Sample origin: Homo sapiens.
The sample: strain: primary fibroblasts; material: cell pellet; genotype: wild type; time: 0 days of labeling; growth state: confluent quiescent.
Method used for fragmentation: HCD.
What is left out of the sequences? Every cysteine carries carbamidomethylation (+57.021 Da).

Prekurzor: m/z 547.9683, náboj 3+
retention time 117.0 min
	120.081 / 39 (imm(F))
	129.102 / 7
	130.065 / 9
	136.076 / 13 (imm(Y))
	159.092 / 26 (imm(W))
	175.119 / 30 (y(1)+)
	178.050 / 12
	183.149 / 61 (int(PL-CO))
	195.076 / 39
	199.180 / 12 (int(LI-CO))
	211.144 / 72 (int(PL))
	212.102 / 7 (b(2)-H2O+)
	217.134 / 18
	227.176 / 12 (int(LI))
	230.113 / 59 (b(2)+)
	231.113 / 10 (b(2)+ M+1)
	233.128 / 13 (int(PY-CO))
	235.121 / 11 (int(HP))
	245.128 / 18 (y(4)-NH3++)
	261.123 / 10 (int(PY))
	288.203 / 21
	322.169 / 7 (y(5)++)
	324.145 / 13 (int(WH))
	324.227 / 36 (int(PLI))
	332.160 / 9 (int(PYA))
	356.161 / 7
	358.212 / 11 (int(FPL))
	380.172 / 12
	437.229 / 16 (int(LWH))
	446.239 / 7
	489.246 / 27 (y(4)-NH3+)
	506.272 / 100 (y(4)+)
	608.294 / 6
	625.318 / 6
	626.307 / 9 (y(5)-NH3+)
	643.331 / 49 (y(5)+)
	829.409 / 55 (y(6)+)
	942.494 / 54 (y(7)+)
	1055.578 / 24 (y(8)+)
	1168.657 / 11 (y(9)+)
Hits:
#1 TQFPLILWHPYAR [0.99]
Calculated mass: 1640.8827 Da
Bonds covered: 8 of 12
Protein: Protein Niban 2 (NIBAN2, Q96TA1)
Species: Homo sapiens